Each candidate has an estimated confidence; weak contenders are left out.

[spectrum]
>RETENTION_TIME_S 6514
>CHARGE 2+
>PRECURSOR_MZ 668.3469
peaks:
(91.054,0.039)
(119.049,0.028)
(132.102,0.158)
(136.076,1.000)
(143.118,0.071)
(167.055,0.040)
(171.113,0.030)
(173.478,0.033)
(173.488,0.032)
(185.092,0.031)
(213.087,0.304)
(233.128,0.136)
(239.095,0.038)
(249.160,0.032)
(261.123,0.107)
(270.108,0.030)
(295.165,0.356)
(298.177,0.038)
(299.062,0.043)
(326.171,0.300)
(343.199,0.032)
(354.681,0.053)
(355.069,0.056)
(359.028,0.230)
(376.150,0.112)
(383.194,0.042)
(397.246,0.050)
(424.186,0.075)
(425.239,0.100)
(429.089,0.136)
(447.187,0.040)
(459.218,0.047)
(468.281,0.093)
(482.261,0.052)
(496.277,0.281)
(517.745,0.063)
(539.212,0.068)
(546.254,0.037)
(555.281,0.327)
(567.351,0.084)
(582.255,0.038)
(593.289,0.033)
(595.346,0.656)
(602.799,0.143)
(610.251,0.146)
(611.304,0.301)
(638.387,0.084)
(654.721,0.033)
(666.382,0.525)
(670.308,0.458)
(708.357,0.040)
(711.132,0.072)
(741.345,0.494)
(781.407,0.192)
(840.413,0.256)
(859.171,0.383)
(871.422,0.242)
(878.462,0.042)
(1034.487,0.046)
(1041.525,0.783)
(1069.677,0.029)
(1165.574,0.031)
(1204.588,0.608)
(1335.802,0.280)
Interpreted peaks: 136.08 (Imm-Y), 1041.53 (b10), 595.35 (b6), 1204.59 (b11), 666.38 (b7), 741.35 (y6), 670.31 (y5), 295.17 (y2), 555.28 (y4), 213.09 (PD internal), 611.30 (PDLVAD internal), 326.17 (LPD internal), 496.28 (b5), 840.41 (y7), 781.41 (b8), 132.10 (y1), 233.13 (PY-CO internal), 376.15 (DPY internal), 261.12 (PY internal), 425.24 (PDLV internal), 468.28 (a5), 567.35 (a6), 638.39 (a7), 424.19 (PYY internal), 143.12 (a2), 539.21 (DPYY internal), 878.46 (b9), 383.19 (b4), 447.19 (ADPY internal), 185.09 (PD-CO internal), 1165.57 (y10), 171.11 (b2)
Sequences that fit: {"GLPDLVADPYYI": 0.99}
Mods: none
Theoretical neutral mass: 1334.6758 Da
Precursor error: +2.6 ppm
Share of listed intensity explained: 76%
Bonds covered: 9 of 11
Order taken from the database: G1-L2, P3-D4

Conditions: Species sampled: Homo sapiens. Recorded for this sample: run type: fraction series; strain: SK-N-MC expressing HLA-A*02:01; material: cells; health: Ewing sarcoma; treatment: untreated; extract: HLA class I peptides (bb7.2 immunoprecipitation); fraction: 7. The analysis was done without digesting the sample with a protease. MS instrument: Orbitrap Fusion.